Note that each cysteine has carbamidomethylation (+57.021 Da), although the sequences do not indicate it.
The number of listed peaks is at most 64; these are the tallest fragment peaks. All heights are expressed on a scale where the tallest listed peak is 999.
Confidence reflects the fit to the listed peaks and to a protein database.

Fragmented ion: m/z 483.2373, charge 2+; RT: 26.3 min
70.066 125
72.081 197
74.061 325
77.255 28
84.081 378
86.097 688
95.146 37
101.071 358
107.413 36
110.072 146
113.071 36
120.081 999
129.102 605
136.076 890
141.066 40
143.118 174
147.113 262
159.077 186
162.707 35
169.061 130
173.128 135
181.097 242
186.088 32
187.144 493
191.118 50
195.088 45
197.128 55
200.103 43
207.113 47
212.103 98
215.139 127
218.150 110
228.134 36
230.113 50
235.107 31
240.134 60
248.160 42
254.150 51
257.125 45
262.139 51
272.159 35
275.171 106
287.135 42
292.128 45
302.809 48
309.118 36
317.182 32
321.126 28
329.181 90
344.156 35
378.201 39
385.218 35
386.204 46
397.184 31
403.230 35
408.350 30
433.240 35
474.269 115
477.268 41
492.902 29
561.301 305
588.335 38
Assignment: EGAFSAQGAK (confidence 99%)
Mods: none
Molecular formula: C41H64N12O15
Monoisotopic mass: 964.4614 Da
Precursor mass error: -1.4 ppm
Matched intensity: 44%
Cleavages seen: 6 of 9
Protein's organism: Saccharomyces cerevisiae
Measured neutral mass: 964.460 Da
Annotation:
70.066 125 ?
72.081 197 ?
74.061 325 ?
77.255 28 ?
84.081 378 Imm-K-NH3
86.097 688 ?
95.146 37 ?
101.071 358 Imm-Q
107.413 36 ?
110.072 146 ?
113.071 36 ?
120.081 999 Imm-F
129.102 605 y1-H2O
136.076 890 ?
141.066 40 ?
143.118 174 ?
147.113 262 y1
159.077 186 a2
162.707 35 ?
169.061 130 b2-H2O
173.128 135 ?
181.097 242 ?
186.088 32 ?
187.144 493 ?
191.118 50 ?
195.088 45 ?
197.128 55 ?
200.103 43 ?
207.113 47 ?
212.103 98 ?
215.139 127 ?
218.150 110 y2
228.134 36 ?
230.113 50 a3
235.107 31 ?
240.134 60 ?
248.160 42 ?
254.150 51 ?
257.125 45 int(AQG)
262.139 51 ?
272.159 35 ?
275.171 106 y3
287.135 42 int(SAQ)
292.128 45 ?
302.809 48 ?
309.118 36 ?
317.182 32 ?
321.126 28 ?
329.181 90 ?
344.156 35 int(SAQG)
378.201 39 ?
385.218 35 y4-H2O
386.204 46 y4-NH3
397.184 31 ?
403.230 35 y4
408.350 30 ?
433.240 35 ?
474.269 115 y5
477.268 41 ?
492.902 29 ?
561.301 305 y6
588.335 38 ?

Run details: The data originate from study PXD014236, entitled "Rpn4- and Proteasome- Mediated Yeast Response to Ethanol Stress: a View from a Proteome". This one is from Saccharomyces cerevisiae. Experimental condition: medium: YPD. Proteins were cut into peptides with trypsin. Spectra were acquired on Q Exactive HF.